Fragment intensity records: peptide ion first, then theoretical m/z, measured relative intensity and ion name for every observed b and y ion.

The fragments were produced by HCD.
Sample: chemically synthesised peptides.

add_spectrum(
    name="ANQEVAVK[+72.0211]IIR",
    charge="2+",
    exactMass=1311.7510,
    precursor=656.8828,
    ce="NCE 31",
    ions=[(175.119, 341, "y1"), (186.087, 264, "b2"), (288.203, 128, "y2"), (314.146, 170, "b3"), (350.739, 24, "y5^2"), (386.258, 39, "y6^2"), (401.287, 146, "y3"), (443.188, 174, "b4"), (542.257, 39, "b5"), (564.343, 4, "y9^2"), (601.403, 317, "y4"), (700.472, 314, "y5"), (712.362, 2, "b7"), (771.509, 1000, "y6"), (870.577, 707, "y7"), (912.479, 1, "b8"), (999.620, 414, "y8"), (1127.678, 156, "y9"), (1241.721, 2, "y10")]
)

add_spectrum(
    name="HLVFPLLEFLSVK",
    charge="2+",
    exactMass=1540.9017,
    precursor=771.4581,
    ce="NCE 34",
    ions=[(147.113, 136, "y1"), (246.181, 62, "y2"), (251.150, 1000, "b2"), (333.213, 195, "y3"), (350.219, 351, "b3"), (410.758, 32, "b7^2"), (446.297, 78, "y4"), (475.279, 25, "b8^2"), (497.287, 164, "b4"), (523.318, 26, "y9^2"), (593.366, 159, "y5"), (707.424, 80, "b6"), (722.408, 83, "y6"), (820.508, 49, "b7"), (835.492, 53, "y7"), (948.576, 24, "y8"), (949.551, 186, "b8"), (1045.629, 475, "y9"), (1096.619, 70, "b9"), (1192.698, 290, "y10"), (1291.766, 329, "y11"), (1404.850, 93, "y12")]
)

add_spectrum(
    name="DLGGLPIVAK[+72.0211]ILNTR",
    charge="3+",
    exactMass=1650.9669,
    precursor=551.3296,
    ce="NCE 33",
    ions=[(175.119, 169, "y1"), (229.118, 329, "b2"), (343.161, 284, "b4"), (390.210, 454, "y3"), (456.245, 198, "b5"), (503.294, 798, "y4"), (553.298, 133, "b6"), (598.872, 272, "y10^2"), (616.378, 937, "y5"), (666.382, 92, "b7"), (816.494, 577, "y6"), (887.531, 1000, "y7"), (986.599, 838, "y8"), (1099.683, 181, "y9"), (1196.736, 212, "y10")]
)

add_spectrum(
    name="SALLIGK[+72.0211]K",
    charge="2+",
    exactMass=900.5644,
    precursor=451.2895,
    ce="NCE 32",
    ions=[(147.113, 142, "y1"), (159.076, 481, "b2"), (259.171, 13, "y4^2"), (272.160, 679, "b3"), (347.229, 125, "y2"), (372.255, 10, "y6^2"), (385.245, 158, "b4"), (404.250, 673, "y3"), (498.329, 15, "b5"), (517.334, 1000, "y4"), (555.350, 1, "b6"), (630.419, 875, "y5"), (743.503, 390, "y6"), (755.466, 1, "b7"), (814.540, 15, "y7")]
)

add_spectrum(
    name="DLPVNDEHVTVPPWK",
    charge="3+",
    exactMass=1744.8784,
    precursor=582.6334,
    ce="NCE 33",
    ions=[(147.113, 190, "y1"), (229.118, 224, "b2"), (326.171, 54, "b3"), (333.192, 68, "y2"), (425.239, 27, "b4"), (430.245, 128, "y3"), (482.274, 34, "y8^2"), (527.298, 1000, "y4"), (546.795, 68, "y9^2"), (626.366, 82, "y5"), (661.330, 193, "y11^2"), (710.865, 147, "y12^2"), (727.414, 202, "y6"), (759.391, 183, "y13^2"), (826.482, 140, "y7"), (963.541, 83, "y8"), (1321.654, 39, "y11")]
)

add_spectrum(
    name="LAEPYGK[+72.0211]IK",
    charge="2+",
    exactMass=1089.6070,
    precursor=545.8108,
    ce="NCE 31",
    ions=[(147.113, 123, "y1"), (185.128, 1000, "b2"), (260.197, 85, "y2"), (314.171, 160, "b3"), (340.703, 70, "y5^2"), (389.229, 393, "y6^2"), (411.224, 8, "b4"), (416.216, 3, "b7^2"), (453.750, 6, "y7^2"), (460.313, 76, "y3"), (489.269, 1, "y8^2"), (517.334, 344, "y4"), (574.287, 1, "b5"), (680.398, 228, "y5"), (777.451, 983, "y6"), (831.425, 23, "b7"), (906.493, 168, "y7"), (944.509, 8, "b8"), (977.530, 167, "y8")]
)